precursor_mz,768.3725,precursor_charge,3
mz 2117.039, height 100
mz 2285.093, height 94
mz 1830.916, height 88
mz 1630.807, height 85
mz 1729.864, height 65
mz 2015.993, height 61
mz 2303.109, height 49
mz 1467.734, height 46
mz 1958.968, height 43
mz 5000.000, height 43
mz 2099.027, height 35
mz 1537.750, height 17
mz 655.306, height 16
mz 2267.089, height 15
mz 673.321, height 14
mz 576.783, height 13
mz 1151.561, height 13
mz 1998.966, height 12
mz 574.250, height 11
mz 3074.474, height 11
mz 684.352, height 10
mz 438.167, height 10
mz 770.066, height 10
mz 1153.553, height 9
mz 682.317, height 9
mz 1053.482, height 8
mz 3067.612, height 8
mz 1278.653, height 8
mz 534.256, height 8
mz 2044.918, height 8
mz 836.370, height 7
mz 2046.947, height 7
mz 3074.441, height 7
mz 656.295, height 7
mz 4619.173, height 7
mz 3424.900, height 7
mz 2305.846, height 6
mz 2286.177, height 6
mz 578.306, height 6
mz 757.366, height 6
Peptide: GETGQTVYTSKPC(+57.02)VLFC(+57.02)DLK (0.90)
Chemical formula: C100H159N25O33S2
Calculated monoisotopic mass: 2302.0974 Da
Intensity explained: 68%
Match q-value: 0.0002
Measured neutral mass: 2302.096 Da
Identified fragments: 2117.04: y18; 1830.92: y15; 1630.81: y13; 1729.86: y14; 2015.99: y17; 2303.11: precursor; 1467.73: y12; 1958.97: y16; 2099.03: y18-H2O; 655.31: b7-H2O; 673.32: b7; 576.78: b11++; 1151.56: y9; 1998.97: y17-NH3; 574.25: b6; 682.32: y5; 836.37: b8; 656.30: b7-NH3

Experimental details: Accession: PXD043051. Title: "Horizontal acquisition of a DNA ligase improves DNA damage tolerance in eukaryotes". The sample originates from Adineta vaga. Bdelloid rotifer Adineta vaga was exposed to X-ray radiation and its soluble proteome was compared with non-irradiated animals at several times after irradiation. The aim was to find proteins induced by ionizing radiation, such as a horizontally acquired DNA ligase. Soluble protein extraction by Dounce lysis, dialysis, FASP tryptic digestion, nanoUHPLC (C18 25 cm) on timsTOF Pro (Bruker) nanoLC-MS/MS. Sample conditions: material: whole animal soluble protein extract. Enzyme used for proteolysis: trypsin. Instrument for these spectra: timsTOF Pro.